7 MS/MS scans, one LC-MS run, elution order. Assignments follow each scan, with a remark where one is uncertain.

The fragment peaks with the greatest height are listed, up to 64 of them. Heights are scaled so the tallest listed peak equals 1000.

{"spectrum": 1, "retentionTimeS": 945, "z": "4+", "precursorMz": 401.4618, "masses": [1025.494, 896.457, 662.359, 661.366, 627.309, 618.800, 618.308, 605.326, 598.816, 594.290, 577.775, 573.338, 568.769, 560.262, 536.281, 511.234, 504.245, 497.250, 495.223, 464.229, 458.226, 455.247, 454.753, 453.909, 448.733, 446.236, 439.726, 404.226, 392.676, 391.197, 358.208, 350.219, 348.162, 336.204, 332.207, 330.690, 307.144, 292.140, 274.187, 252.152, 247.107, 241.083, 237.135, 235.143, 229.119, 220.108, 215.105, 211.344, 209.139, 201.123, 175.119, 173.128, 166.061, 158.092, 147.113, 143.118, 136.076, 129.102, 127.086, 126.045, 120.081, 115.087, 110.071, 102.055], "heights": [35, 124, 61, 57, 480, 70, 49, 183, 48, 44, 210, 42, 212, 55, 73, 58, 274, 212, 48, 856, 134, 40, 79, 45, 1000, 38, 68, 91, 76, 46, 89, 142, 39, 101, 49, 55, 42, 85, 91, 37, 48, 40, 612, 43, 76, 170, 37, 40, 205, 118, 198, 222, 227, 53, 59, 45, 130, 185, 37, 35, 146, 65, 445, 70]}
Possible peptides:
* LVHVEEPH(cam)TETVR, moderate, 75%
Peak assignments: 175.119 [y1+]; 274.187 [y2+]; 605.326 [y5+]; 896.457 [y7+]; 448.733 [y7++]; 1025.494 [y8+]; 577.775 [y9++]; 627.309 [y10++]; 464.229 [y11+++]; 497.250 [y12+++]; 350.219 [b3+]; 158.092 [y1-NH3+]; 358.208 [y3-NH3+]; 391.197 [y6-H2O++]; 439.726 [y7-H2O++]; 504.245 [y8-H2O++]; 568.769 [y9-H2O++]; 618.308 [y10-H2O++]; 618.800 [y10-NH3++]; 332.207 [b3-H2O+]; 173.128 [TV-CO internal]; 201.123 [TV internal]; 209.139 [VH-CO internal]; 229.119 [VE internal]; 237.135 [VH internal]; 292.140 [PH(cam) internal]; 336.204 [VHV internal]; 495.223 [HVEE internal]; 102.055 [imm E]; 110.071 [imm H]

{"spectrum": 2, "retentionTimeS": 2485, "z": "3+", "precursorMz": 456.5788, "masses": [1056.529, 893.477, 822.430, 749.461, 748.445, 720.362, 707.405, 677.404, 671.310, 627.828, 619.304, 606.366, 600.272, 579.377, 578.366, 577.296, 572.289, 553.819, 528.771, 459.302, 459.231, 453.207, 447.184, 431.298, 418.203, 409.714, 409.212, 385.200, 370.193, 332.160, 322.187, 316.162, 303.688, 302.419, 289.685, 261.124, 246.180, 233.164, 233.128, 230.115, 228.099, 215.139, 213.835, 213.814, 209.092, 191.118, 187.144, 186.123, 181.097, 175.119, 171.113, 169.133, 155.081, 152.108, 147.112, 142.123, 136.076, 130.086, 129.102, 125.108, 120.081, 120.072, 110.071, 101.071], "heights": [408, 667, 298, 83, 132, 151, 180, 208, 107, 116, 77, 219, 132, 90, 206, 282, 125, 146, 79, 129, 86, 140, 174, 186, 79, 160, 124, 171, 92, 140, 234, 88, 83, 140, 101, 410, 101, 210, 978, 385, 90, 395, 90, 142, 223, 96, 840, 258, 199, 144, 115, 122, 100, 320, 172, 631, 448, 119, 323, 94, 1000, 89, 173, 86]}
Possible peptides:
* LTPYADEFK(cam)VK, moderate, 75%
Peak assignments: 147.112 [y1+]; 246.180 [y2+]; 431.298 [y3+]; 578.366 [y4+]; 289.685 [y4++]; 707.405 [y5+]; 822.430 [y6+]; 893.477 [y7+]; 1056.529 [y8+]; 528.771 [y8++]; 577.296 [y9++]; 385.200 [y9+++]; 627.828 [y10++]; 215.139 [b2+]; 129.102 [y1-H2O+]; 130.086 [y1-NH3+]; 619.304 [y10-NH3++]; 187.144 [a2+]; 332.160 [PYA internal]; 447.184 [PYAD internal]; 120.081 [imm F]; 136.076 [imm Y]

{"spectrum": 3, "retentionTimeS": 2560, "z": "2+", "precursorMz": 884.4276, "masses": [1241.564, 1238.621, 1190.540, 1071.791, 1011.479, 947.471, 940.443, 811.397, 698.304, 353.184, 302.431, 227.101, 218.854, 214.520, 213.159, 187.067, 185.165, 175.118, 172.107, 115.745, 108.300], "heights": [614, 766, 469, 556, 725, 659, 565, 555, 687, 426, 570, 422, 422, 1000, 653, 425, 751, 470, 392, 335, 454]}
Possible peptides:
* VLGEGATEAEISM(ox)TSTR, strong, 90%
Peak assignments: 175.118 [y1+]; 698.304 [y6+]; 811.397 [y7+]; 940.443 [y8+]; 1011.479 [y9+]; 1241.564 [y11+]; 213.159 [b2+]; 947.471 [y9-CH4SO+]; 185.165 [a2+]

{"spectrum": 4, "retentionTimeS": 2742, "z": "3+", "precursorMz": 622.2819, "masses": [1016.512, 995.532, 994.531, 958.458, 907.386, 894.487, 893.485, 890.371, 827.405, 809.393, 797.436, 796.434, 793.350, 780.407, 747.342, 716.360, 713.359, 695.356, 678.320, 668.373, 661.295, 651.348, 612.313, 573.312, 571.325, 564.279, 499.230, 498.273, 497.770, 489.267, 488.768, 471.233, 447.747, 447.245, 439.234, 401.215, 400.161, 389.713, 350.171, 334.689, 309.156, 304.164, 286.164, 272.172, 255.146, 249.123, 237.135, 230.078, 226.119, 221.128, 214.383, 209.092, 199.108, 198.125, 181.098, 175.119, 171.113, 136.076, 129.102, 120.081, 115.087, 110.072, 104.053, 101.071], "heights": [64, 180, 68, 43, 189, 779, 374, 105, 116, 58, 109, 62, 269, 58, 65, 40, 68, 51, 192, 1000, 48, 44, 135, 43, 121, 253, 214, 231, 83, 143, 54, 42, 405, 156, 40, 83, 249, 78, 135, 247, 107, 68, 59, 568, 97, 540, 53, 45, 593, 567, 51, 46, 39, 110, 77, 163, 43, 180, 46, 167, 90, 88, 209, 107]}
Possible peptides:
* FDHVITNMNN(deam)NYEPR, very strong, 98%
Peak assignments: 175.119 [y1+]; 272.172 [y2+]; 401.215 [y3+]; 564.279 [y4+]; 678.320 [y5+]; 793.350 [y6+]; 907.386 [y7+]; 400.161 [b3+]; 499.230 [b4+]; 612.313 [b5+]; 713.359 [b6+]; 827.405 [b7+]; 255.146 [y2-NH3+]; 661.295 [y5-NH3+]; 890.371 [y7-NH3+]; 695.356 [b6-H2O+]; 809.393 [b7-H2O+]; 471.233 [a4+]; 104.053 [imm M]; 110.072 [imm H]; 120.081 [imm F]; 136.076 [imm Y]

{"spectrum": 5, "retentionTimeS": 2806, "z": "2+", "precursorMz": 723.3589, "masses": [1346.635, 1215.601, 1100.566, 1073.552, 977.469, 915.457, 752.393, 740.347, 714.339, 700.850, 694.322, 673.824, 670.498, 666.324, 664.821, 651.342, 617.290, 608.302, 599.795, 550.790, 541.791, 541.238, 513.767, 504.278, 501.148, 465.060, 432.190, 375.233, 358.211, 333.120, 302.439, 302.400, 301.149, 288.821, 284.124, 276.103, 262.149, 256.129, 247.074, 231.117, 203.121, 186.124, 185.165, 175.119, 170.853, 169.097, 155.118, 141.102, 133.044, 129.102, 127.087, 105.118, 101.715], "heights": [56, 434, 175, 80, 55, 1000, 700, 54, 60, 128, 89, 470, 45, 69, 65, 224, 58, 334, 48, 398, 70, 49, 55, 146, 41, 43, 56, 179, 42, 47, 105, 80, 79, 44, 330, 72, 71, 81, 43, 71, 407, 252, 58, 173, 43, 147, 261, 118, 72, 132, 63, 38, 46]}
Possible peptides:
* VMDK(cam)YTFELSR, moderate, 75%
Peak assignments: 175.119 [y1+]; 262.149 [y2+]; 375.233 [y3+]; 504.278 [y4+]; 651.342 [y5+]; 752.393 [y6+]; 915.457 [y7+]; 1100.566 [y8+]; 550.790 [y8++]; 1215.601 [y9+]; 608.302 [y9++]; 1346.635 [y10+]; 673.824 [y10++]; 231.117 [b2+]; 694.322 [b5+]; 358.211 [y3-NH3+]; 599.795 [y9-NH3++]; 664.821 [y10-H2O++]; 203.121 [a2+]; 666.324 [a5+]; 247.074 [MD internal]; 301.149 [DK(cam) internal]; 432.190 [MDK(cam) internal]

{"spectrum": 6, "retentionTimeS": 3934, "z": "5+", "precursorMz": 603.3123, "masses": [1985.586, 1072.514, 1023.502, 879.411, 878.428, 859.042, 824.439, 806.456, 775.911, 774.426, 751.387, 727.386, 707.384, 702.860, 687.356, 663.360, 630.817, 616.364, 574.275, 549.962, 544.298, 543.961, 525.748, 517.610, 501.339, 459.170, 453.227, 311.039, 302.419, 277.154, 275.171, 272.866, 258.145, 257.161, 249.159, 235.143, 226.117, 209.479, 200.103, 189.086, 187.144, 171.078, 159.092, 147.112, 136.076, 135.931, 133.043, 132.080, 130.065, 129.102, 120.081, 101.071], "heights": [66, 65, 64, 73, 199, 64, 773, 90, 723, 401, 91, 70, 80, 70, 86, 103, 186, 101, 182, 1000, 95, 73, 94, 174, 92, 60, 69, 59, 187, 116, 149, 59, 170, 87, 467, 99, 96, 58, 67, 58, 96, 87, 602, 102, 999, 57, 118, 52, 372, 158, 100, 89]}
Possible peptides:
* YLDKTEQWSTLPPETK(cam)DHAVDLIQK, very weak, 20%
* YLDKTEQWSTLPPETKDH(cam)AVDLIQK, very weak, 15%
Positional isomers that this scan does not fully resolve.
Peak assignments (top candidate): 147.112 [y1+]; 275.171 [y2+]; 501.339 [y4+]; 616.364 [y5+]; 727.386 [y12++]; 775.911 [y13++]; 517.610 [y13+++]; 824.439 [y14++]; 549.962 [y14+++]; 277.154 [b2+]; 878.428 [b7+]; 129.102 [y1-H2O+]; 257.161 [y2-H2O+]; 258.145 [y2-NH3+]; 249.159 [a2+]; 171.078 [ST-H2O internal]; 189.086 [ST internal]; 101.071 [imm Q]; 136.076 [imm Y]; 159.092 [imm W]

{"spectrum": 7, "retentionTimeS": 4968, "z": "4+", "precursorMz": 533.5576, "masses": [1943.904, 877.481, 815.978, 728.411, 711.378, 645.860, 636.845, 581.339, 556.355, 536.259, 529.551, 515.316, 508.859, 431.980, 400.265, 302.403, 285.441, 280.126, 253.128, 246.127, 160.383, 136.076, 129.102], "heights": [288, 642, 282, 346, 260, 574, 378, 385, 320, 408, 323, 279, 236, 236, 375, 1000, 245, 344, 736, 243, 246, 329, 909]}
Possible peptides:
* KC(cam)LVNLIEK(cam)VASYGVKPR, weak, 40%
Peak assignments: 400.265 [y3+]; 556.355 [y5+]; 877.481 [y8+]; 581.339 [y10++]; 645.860 [y11++]; 728.411 [b6+]; 711.378 [b6-NH3+]; 136.076 [imm Y]

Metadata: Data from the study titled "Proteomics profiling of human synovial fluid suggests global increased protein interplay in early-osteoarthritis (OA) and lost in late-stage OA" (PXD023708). Origin (species): Homo sapiens. Cleaved with trypsin. Mass spectrometer Q Exactive HF-X, fragmentation HCD.